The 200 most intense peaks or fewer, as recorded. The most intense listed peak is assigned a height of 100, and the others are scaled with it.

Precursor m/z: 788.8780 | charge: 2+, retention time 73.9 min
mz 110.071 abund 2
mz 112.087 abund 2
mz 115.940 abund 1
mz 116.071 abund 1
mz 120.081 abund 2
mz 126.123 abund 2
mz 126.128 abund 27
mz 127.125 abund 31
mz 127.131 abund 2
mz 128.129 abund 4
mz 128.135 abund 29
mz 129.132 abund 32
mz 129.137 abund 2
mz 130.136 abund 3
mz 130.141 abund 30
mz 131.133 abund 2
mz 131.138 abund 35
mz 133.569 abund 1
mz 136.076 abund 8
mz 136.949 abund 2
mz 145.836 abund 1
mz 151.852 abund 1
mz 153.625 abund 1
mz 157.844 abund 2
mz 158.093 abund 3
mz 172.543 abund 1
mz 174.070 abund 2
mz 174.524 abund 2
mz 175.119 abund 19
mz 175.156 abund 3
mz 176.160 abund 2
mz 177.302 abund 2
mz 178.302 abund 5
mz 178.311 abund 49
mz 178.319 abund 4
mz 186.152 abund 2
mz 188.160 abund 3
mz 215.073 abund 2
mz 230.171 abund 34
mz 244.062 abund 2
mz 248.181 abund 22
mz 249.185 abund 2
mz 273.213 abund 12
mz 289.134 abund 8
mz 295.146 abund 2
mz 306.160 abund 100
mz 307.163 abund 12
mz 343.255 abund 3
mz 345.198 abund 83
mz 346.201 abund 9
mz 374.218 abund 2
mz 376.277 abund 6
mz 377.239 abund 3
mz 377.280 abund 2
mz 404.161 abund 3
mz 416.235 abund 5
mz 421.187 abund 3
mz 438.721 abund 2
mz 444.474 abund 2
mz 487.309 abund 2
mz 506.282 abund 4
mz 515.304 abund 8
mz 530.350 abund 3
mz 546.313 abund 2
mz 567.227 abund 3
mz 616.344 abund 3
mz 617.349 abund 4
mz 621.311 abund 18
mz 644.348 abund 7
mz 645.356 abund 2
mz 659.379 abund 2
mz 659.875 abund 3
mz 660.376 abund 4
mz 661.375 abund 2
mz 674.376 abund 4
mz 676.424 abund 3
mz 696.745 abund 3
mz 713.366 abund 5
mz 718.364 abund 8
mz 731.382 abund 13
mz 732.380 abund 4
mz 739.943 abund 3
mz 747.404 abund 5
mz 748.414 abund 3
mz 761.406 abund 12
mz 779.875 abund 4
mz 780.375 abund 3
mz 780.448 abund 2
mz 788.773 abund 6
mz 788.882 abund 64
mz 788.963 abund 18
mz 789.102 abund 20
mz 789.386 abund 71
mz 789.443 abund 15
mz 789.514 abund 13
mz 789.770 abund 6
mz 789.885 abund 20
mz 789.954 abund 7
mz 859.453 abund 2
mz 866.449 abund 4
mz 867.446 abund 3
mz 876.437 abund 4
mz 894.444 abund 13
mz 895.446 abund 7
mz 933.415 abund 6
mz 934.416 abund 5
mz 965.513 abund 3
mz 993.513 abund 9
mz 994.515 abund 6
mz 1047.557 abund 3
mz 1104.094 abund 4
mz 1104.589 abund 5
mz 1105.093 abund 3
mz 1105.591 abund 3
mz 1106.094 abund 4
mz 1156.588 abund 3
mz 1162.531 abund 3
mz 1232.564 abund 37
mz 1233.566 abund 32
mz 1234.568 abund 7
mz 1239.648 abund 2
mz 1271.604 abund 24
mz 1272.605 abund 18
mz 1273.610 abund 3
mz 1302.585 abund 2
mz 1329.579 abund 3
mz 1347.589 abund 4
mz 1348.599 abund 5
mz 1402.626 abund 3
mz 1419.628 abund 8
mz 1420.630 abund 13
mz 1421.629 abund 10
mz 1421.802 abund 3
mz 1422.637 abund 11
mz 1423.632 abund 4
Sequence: (tmt)-N(deam)AVESYVYDMR
Certainty: almost certain
Modified residues: a TMT 6/10/11-plex tag on the N-terminus and deamidation on N1
Precursor error: -1.7 ppm
Intensity explained: 66%
Cleavages seen: 10 of 10
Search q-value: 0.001
Neutral mass: 1575.741 Da
Stretches of unproven order: none
Fragment ions:
| m/z | ion |
|---|---|
| 175.119 | y1 |
| 306.160 | y2 |
| 421.187 | y3 |
| 933.415 | y7 |
| 1232.564 | y10 |
| 345.198 | b1 |
| 416.235 | b2 |
| 515.304 | b3 |
| 644.348 | b4 |
| 731.382 | b5 |
| 894.444 | b6 |
| 993.513 | b7 |
| 1271.604 | b9 |
| 158.093 | y1-NH3 |
| 289.134 | y2-NH3 |
| 404.161 | y3-NH3 |
| 567.227 | y4-NH3 |
| 713.366 | b5-H2O |
| 876.437 | b6-H2O |
| 487.309 | a3 |
| 866.449 | a6 |
| 965.513 | a7 |
| 779.875 | precursor-H2O++ |
| 788.882 | precursor++ |
| 112.087 | imm. R-NH3 |
| 136.076 | imm. Y |
| 230.171 | intact tag |
| 126.123 | tag reporter |
| 126.128 | tag reporter |
| 127.125 | tag reporter |
| 127.131 | tag reporter |
| 128.129 | tag reporter |
| 128.135 | tag reporter |
| 129.132 | tag reporter |
| 129.137 | tag reporter |
| 130.136 | tag reporter |
| 130.141 | tag reporter |
| 131.133 | tag reporter |
| 131.138 | tag reporter |
| 307.163 | y2 isotope |
| 346.201 | b1 isotope |
| 645.356 | b4 isotope |
| 732.380 | b5 isotope |
| 780.375 | precursor-H2O++ isotope |
| 789.386 | precursor++ isotope |
| 867.446 | a6 isotope |
| 895.446 | b6 isotope |
| 934.416 | y7 isotope |
| 994.515 | b7 isotope |
| 1233.566 | y10 isotope |
| 1234.568 | y10 2nd isotope |
| 1272.605 | b9 isotope |
| 1273.610 | b9 2nd isotope |

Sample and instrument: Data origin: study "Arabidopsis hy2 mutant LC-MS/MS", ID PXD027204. The biological material was derived from Arabidopsis thaliana. The sample: strain: Col-4; material: seedlings; genotype: wild type; medium: half-strength Murashige and Skoog, 1% sucrose, agar; fraction: 5. Protein cleavage by trypsin. Instrument = Orbitrap Fusion Lumos; fragmentation = HCD.